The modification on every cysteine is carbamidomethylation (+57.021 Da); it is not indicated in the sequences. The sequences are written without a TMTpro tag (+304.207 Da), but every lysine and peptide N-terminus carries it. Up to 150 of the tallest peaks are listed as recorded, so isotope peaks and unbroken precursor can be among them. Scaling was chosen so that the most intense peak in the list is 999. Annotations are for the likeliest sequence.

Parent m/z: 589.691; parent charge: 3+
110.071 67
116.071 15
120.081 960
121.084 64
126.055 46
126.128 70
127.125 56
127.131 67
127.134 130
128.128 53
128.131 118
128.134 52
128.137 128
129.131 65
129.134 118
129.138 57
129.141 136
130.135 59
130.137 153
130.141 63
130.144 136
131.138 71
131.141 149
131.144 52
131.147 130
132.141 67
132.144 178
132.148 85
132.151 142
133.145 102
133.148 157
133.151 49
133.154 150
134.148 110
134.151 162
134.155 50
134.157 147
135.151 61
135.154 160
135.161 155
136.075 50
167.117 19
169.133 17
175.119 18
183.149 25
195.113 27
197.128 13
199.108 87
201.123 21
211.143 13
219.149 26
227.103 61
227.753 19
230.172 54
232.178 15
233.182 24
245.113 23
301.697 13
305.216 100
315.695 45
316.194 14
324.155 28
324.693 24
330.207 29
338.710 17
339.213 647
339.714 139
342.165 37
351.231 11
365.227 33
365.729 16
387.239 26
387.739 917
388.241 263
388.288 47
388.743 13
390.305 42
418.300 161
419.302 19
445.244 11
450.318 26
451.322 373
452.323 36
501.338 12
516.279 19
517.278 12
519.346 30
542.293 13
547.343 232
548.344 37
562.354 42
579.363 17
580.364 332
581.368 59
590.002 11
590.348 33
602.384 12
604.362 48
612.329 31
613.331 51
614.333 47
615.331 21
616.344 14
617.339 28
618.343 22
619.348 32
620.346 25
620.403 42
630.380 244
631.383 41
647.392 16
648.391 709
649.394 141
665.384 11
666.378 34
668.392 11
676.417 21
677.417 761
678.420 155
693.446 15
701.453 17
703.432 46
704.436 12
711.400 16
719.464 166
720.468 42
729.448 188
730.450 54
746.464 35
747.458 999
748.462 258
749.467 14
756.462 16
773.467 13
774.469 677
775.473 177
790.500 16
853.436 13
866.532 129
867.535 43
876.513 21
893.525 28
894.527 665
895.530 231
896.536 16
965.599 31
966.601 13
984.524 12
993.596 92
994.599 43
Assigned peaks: 120.081 = immonium F, 121.084 = immonium F isotope, 126.128 = reporter ion, 127.125 = reporter ion, 127.131 = reporter ion, 127.134 = reporter ion, 128.128 = reporter ion, 128.131 = reporter ion, 128.134 = reporter ion, 128.137 = reporter ion, 129.131 = reporter ion, 129.134 = reporter ion, 129.138 = reporter ion, 129.141 = reporter ion, 130.135 = reporter ion, 130.137 = reporter ion, 130.141 = reporter ion, 130.144 = reporter ion, 131.138 = reporter ion, 131.141 = reporter ion, 131.144 = reporter ion, 131.147 = reporter ion, 132.141 = reporter ion, 132.144 = reporter ion, 132.148 = reporter ion, 132.151 = reporter ion, 133.145 = reporter ion, 133.148 = reporter ion, 133.151 = reporter ion, 133.154 = reporter ion, 134.148 = reporter ion, 134.151 = reporter ion, 134.155 = reporter ion, 134.157 = reporter ion, 135.151 = reporter ion, 135.154 = reporter ion, 135.161 = reporter ion, 167.117 = PP-CO internal, 169.133 = VP-CO internal, 195.113 = PP internal, 197.128 = VP internal, 199.108 = PE-CO internal, 201.123 = TV internal, 227.103 = PE internal, 305.216 = tag ion, 324.155 = PPE internal, 330.207 = y3-H2O 2+, 339.213 = y3 2+, 339.714 = y3 2+ isotope, 387.739 = y4 2+, 388.241 = y4 2+ isotope, 388.743 = y4 2+ 2nd isotope, 390.305 = a1, 418.300 = b1, 419.302 = b1 isotope, 451.322 = y1, 452.323 = y1 isotope, 519.346 = a2, 547.343 = b2, 548.344 = b2 isotope, 562.354 = y2-H2O, 580.364 = y2, 581.368 = y2 isotope, 630.380 = b3-H2O, 631.383 = b3-H2O isotope, 648.391 = b3, 649.394 = b3 isotope, 666.378 = y9-H2O 2+, 677.417 = y3, 678.420 = y3 isotope, 719.464 = a4, 720.468 = a4 isotope, 729.448 = b4-H2O, 730.450 = b4-H2O isotope, 747.458 = b4, 748.462 = b4 isotope, 749.467 = b4 2nd isotope, 756.462 = y4-H2O, 774.469 = y4, 775.473 = y4 isotope, 866.532 = a5, 867.535 = a5 isotope, 876.513 = b5-H2O, 894.527 = b5, 895.530 = b5 isotope, 896.536 = b5 2nd isotope, 965.599 = a6, 966.601 = a6 isotope, 993.596 = b6, 994.599 = b6 isotope
Peptide matches:
- LETVFVPPEK, 99%
Modifications: only the fixed ones | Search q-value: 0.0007 | From protein: Uveal autoantigen with coiled-coil domains and ankyrin repeats (UACA, Q9BZF9) | Residues: 799-808 | Organism: Homo sapiens | Neutral mass: 1766.051 Da | Order not fixed by the main ion series: none

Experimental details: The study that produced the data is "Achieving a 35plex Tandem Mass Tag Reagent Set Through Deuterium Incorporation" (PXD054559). Biological source: Homo sapiens. Sample conditions: material: cells. Digestion protease: trypsin. For these spectra the fragmentation method was HCD.